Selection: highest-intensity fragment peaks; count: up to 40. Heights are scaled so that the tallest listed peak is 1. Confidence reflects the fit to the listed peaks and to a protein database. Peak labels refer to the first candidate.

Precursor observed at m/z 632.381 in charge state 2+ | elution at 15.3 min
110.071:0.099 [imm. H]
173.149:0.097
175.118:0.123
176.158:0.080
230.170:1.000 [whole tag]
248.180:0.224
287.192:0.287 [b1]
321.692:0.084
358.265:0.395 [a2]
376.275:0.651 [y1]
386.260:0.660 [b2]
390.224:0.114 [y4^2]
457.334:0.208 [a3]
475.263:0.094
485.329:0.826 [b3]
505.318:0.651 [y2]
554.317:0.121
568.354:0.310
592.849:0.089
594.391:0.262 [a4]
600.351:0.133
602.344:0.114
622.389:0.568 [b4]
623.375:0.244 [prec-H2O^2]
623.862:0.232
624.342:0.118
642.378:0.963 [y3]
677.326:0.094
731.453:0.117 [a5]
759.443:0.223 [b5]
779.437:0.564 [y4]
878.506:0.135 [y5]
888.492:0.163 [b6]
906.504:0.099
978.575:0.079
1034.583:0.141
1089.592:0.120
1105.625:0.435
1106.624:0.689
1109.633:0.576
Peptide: (tmt)-GVVHHEK(tmt) [high]
Molecular formula: C51[13C]8H96N14[15N]2O14; Calculated monoisotopic mass: 1262.7501 Da; Share of listed intensity explained: 67%; Backbone bonds with an ion: 6 of 6; Precursor neutral mass: 1262.747 Da; Residues whose order the peaks leave open: none

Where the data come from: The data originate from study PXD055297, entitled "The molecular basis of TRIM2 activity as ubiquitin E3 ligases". The study covers Homo sapiens and Mus musculus. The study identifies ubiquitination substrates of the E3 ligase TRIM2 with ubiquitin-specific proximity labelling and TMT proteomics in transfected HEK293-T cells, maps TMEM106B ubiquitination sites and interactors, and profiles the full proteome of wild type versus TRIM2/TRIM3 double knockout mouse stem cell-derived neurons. Experimental condition: method: TMT isobaric labelling, high pH reversed-phase fractionation, nanoLC-MS/MS DDA; fraction: fraction 11. Protein cleavage by trypsin. Peptide fragmentation: HCD.